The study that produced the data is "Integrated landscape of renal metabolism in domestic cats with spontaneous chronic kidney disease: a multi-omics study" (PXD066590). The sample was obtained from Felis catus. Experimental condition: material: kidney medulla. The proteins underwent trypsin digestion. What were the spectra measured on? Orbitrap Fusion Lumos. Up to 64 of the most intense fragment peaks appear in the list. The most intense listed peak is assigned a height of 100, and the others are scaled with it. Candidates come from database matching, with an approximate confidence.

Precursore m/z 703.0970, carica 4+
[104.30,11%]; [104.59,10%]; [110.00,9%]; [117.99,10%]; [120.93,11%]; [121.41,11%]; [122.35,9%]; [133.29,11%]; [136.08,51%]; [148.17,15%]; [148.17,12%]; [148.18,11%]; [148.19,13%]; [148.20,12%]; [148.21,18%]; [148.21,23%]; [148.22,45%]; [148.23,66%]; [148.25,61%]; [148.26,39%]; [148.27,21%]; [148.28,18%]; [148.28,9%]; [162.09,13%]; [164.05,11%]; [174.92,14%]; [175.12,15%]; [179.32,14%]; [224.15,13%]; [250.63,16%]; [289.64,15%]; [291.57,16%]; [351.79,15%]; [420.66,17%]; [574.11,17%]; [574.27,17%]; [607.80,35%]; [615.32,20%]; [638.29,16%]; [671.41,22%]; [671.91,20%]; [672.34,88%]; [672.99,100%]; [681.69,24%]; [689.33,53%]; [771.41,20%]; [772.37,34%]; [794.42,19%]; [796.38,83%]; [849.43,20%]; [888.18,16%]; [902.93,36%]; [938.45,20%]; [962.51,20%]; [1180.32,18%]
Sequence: TYTVRNEHVNYVDVGGAYVGPTQNR - 0.90
Modifications: none
Formula: C122H185N37O40
Protein: Amine oxidase (MAOA, A0ABI7VU70)
Neutral mass: 2808.359 Da
Order not shown by the fragments: T1-N10, V12-D13, V14-G16, P21-N24
Labelled peaks: {"136.08": "immonium Y", "175.12": "y1", "250.63": "y4-H2O^2+", "607.80": "b10^2+", "615.32": "y5", "672.34": "y6", "689.33": "b11^2+", "771.41": "y7", "796.38": "b13^2+", "902.93": "b16^2+", "938.45": "b17^2+"}